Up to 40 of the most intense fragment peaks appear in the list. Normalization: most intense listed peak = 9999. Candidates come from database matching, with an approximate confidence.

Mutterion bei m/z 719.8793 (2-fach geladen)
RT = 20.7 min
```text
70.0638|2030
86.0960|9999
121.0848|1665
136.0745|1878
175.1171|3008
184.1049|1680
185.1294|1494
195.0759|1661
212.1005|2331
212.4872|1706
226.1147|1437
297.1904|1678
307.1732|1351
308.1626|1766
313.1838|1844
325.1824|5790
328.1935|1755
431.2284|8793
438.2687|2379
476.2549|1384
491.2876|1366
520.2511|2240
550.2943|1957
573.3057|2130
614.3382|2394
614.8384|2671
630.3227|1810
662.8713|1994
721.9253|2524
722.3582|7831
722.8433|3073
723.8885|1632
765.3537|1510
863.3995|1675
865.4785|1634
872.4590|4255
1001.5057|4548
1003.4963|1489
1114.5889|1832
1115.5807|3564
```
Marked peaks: {"y1+ +R": 175.1171, "y4+ +QGA": 431.2284, "y8+": 872.4590, "y9+ +E": 1001.5057, "y10+ +L": 1114.5889, "y11++ +L": 614.3382, "y12++ +P": 662.8713, "b2+ +NP": 212.1005, "b3+ +L": 325.1824, "b4+ +L": 438.2687, "b2-NH3+": 195.0759, "b3-H2O+": 307.1732, "b3-NH3+": 308.1626, "b5-NH3+": 550.2943, "a2+": 184.1049, "a3+": 297.1904, "immonium P": 70.0638, "immonium L/I": 86.0960, "y11++ M+1": 614.8384}
Peptide: NPLLEDVNLQGAR (confidence 0.99)
Modified residues: none
Formula: C61H103N19O21
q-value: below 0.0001
Neutral mass: 1437.744 Da
Order not fixed by the main ion series: D6-L9, Q10-A12

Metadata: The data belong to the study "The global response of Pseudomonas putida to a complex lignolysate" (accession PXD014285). The sample analysed here came from Pseudomonas putida KT2440. Cell pellet proteins extracted, quantified by BioRad DC assay, reduced, alkylated, trypsin digested; 20 ug peptides analysed on Agilent 1290 UHPLC coupled to 6550 iFunnel Q-TOF. Recorded for this sample: strain: KT2440; material: cell pellet; time: 10 hours. Proteolysis: trypsin. What were the spectra measured on? 6550 iFunnel Q-TOF LC/MS.